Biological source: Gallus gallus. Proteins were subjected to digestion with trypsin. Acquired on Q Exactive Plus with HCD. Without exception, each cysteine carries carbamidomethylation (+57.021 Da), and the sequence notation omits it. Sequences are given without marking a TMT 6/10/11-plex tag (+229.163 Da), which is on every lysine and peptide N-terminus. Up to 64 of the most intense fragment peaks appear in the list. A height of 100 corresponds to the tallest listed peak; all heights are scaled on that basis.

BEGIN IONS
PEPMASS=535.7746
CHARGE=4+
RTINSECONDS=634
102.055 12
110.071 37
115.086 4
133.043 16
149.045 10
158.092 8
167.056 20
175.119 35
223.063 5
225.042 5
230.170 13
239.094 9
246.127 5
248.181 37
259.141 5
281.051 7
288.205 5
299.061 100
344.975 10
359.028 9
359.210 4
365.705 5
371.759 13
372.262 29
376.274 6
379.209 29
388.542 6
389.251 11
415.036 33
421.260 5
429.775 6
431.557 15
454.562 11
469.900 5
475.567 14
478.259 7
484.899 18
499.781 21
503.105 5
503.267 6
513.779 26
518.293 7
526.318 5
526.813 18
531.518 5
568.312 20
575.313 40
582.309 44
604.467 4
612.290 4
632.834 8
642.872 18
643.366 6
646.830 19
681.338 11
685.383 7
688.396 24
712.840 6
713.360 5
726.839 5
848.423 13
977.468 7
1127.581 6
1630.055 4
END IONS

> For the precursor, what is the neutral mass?
Neutral mass: 2139.069 Da; formula: (m/z − 1.00728) × 4.

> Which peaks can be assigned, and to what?
102.055 = immonium E, 110.071 = immonium H, 133.043 = immonium C(cam), 158.092 = y1-17, 175.119 = y1, 230.170 = whole tag, 288.205 = y2, 359.210 = b1, 365.705 = b4^2, 388.542 = b8^3, 389.251 = y3, 431.557 = b9^3, 478.259 = b6^2, 484.899 = b10^3, 513.779 = b7^2, 518.293 = y4, 531.518 = precursor-17^4, 575.313 = y5, 582.309 = b8^2, 646.830 = b9^2, 688.396 = y6, 726.839 = b10^2, 848.423 = y7, 977.468 = y8

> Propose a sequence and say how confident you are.
ESQRPQAHECLGETLR
Probability: 99%

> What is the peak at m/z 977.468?
m/z 977.468 = y8; the last 8 residues (ECLGETLR), charge 1+.

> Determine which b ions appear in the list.
b1, b4, b6, b7, b8, b9 and b10.